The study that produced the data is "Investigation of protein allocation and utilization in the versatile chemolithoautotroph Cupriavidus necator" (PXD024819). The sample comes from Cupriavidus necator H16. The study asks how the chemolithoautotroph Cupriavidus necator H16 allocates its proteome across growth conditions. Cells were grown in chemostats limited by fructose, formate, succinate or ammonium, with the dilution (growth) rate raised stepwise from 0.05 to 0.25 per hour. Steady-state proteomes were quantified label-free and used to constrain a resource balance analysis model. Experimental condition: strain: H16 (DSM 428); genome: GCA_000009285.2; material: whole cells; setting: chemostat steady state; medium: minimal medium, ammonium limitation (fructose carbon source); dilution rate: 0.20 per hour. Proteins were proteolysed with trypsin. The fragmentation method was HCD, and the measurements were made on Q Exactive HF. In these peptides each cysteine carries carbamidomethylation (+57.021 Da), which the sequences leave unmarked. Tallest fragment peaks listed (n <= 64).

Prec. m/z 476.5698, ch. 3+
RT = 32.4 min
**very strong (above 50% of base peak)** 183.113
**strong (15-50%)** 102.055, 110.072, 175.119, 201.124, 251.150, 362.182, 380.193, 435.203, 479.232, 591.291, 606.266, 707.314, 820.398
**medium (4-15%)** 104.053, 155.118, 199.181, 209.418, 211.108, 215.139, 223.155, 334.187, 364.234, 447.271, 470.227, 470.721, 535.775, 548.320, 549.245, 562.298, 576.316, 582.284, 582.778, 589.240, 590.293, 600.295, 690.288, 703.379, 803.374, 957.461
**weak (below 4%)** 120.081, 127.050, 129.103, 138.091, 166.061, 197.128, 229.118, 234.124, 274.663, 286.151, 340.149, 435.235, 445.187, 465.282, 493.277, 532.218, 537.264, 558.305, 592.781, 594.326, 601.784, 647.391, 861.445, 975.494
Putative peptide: EVELHLTGNMER
Posterior probability: 0.99
Not ruled out: none close
Modified residues: none
Chemical formula: C59H98N18O21S
Precursor error: +0.1 ppm
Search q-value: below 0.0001
Species: Cupriavidus necator
Stretches of unproven order: E1-V2, M10-E11
Peaks accounted for: y6 at 707.314, y7 at 820.398, y5 at 606.266, y8^2+ at 479.232, immonium H at 110.072, int. LH at 251.150, a2 at 201.124, y10-18^2+ at 591.291, a1 at 102.055, y3 at 435.203, y1 at 175.119, int. ELH-18 at 362.182, int. ELH at 380.193, b2-18 at 211.108, y10^2+ at 600.295, b5-18 at 590.293, y4 at 549.245, int. LH-28 at 223.155, y8-17^2+ at 470.721, y6-17 at 690.288, y5-17 at 589.240, y7-17 at 803.374, y9^2+ at 535.775, y8-18^2+ at 470.227, int. LT at 215.139, immonium M at 104.053, b6-18 at 703.379, int. LHL at 364.234, y8 at 957.461, b8-18 at 861.445, b2 at 229.118, int. ELHL at 493.277, b9-18 at 975.494, b3-18 at 340.149, int. LT-18 at 197.128, y4-17 at 532.218, int. LHLT at 465.282, y2-18 at 286.151